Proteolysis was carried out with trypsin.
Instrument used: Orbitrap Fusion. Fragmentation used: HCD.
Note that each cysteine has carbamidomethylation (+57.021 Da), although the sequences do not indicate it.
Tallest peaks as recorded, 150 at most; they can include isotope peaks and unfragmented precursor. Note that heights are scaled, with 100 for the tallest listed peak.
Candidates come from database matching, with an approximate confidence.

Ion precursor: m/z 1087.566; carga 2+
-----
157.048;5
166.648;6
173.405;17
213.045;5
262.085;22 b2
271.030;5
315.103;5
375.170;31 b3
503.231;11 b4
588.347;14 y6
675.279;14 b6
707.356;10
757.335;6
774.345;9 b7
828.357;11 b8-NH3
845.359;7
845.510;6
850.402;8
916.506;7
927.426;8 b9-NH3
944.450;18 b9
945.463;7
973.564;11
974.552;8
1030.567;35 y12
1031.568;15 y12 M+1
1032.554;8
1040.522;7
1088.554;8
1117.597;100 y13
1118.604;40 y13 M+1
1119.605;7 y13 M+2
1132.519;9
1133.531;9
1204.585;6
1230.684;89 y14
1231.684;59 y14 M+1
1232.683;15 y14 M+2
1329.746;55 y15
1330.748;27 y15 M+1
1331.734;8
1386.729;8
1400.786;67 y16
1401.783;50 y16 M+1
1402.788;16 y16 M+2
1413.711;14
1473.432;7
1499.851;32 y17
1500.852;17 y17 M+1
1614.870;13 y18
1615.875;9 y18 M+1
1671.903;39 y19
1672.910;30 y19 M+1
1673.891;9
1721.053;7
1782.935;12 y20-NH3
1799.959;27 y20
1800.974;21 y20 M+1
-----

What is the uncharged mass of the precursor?
Result 2173.117 Da; calc: (m/z − 1.00728) × 2.

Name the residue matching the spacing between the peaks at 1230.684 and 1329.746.
The match is valine (V): gap 99.062, residue mass 99.068.

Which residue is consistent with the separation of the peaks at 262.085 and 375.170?
The gap amounts to 113.085; the matching residue is leucine or isoleucine (L/I) at residue mass 113.084.

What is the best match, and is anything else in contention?
1) M[+15.9949]NIQGDVAVISGGASGLGLATAR, 0.99

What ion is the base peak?
The signal at m/z 1117.597 corresponds to y13, namely the last 13 residues (SGGASGLGLATAR), charge 1+.